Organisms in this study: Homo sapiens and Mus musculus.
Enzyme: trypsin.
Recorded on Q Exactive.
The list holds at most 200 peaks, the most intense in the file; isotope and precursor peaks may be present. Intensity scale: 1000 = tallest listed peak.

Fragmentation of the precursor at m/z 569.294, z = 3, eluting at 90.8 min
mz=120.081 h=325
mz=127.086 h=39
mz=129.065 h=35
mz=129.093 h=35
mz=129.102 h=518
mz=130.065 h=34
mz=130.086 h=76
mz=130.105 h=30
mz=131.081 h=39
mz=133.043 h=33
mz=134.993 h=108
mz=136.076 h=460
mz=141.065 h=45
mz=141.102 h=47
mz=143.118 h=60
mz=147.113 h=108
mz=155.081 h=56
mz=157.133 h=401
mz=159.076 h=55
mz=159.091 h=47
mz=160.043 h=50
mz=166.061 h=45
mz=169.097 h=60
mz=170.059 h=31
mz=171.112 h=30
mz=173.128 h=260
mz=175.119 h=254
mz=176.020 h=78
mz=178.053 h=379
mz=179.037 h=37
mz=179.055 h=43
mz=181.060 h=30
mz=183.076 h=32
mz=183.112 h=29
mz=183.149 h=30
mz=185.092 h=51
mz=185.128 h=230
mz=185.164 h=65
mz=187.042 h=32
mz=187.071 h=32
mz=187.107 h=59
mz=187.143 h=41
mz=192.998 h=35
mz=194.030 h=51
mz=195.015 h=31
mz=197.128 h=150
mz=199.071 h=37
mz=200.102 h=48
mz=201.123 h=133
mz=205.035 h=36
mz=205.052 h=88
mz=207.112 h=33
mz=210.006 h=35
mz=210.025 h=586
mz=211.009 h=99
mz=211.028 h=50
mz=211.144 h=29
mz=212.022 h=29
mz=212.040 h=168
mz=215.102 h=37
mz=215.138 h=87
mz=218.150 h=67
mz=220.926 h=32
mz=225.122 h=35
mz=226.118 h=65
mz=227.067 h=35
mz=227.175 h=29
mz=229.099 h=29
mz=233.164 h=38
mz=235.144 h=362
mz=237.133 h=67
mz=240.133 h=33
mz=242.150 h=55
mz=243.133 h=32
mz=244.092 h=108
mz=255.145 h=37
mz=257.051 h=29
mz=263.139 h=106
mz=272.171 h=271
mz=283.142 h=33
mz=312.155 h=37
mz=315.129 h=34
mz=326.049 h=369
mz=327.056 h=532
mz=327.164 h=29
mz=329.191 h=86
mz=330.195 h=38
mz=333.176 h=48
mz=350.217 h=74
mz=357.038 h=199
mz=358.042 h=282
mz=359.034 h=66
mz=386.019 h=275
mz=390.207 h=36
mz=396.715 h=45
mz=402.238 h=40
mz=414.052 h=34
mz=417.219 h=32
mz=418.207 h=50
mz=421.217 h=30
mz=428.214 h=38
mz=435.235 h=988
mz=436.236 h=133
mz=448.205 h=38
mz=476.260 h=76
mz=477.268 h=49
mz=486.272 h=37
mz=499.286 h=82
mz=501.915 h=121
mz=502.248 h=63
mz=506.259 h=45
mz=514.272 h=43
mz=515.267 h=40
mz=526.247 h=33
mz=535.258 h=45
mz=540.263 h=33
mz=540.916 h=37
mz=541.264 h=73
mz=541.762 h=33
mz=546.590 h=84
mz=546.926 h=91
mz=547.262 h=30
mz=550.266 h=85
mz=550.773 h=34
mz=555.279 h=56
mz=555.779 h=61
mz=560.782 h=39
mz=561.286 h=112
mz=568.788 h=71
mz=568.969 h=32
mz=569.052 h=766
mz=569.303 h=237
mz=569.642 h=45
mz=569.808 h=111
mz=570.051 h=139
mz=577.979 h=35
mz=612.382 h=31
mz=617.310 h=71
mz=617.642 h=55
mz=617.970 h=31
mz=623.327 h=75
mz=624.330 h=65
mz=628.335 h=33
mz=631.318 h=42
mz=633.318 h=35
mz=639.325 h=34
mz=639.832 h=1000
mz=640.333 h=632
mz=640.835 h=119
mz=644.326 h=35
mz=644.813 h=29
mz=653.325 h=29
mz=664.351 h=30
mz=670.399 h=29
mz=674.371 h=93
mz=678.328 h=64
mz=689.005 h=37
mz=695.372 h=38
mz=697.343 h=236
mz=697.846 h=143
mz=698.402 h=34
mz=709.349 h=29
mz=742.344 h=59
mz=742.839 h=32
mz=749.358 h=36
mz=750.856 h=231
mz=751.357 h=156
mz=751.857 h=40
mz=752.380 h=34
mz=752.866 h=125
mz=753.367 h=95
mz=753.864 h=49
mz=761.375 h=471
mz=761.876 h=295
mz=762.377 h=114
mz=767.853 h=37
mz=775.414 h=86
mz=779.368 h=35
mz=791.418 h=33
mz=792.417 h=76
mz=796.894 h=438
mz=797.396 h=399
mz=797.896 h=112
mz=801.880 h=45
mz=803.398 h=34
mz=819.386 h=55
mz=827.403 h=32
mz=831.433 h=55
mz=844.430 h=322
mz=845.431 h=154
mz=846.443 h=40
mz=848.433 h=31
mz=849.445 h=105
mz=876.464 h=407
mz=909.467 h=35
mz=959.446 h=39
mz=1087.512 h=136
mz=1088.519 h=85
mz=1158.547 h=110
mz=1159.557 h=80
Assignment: LAQDPYRLAQDPYR [0.98]
Molecular formula: C76H116N22O23 | Explained intensity: 34% | Cleavages seen: 9 of 13 | Neutral mass: 1704.860 Da
Marked peaks:
- 136.076: immonium Y
- 157.133: a2
- 175.119: y1
- 185.128: b2
- 315.129: internal-AQD
- 418.207: y3-NH3
- 428.214: b4
- 435.235: y3
- 436.236: y3 iso1
- 550.266: y4
- 631.318: y10-NH3^2+
- 639.832: y10^2+
- 640.333: y10^2+ iso1
- 640.835: y10^2+ iso2
- 697.343: y11^2+
- 697.846: y11^2+ iso1
- 749.358: y6
- 752.866: y12-NH3^2+
- 753.367: y12-NH3^2+ iso1
- 753.864: y12-NH3^2+ iso2
- 761.375: y12^2+
- 761.876: y12^2+ iso1
- 762.377: y12^2+ iso2
- 796.894: y13^2+
- 797.396: y13^2+ iso1
- 797.896: y13^2+ iso2
- 827.403: b7-NH3
- 844.430: b7
- 845.431: b7 iso1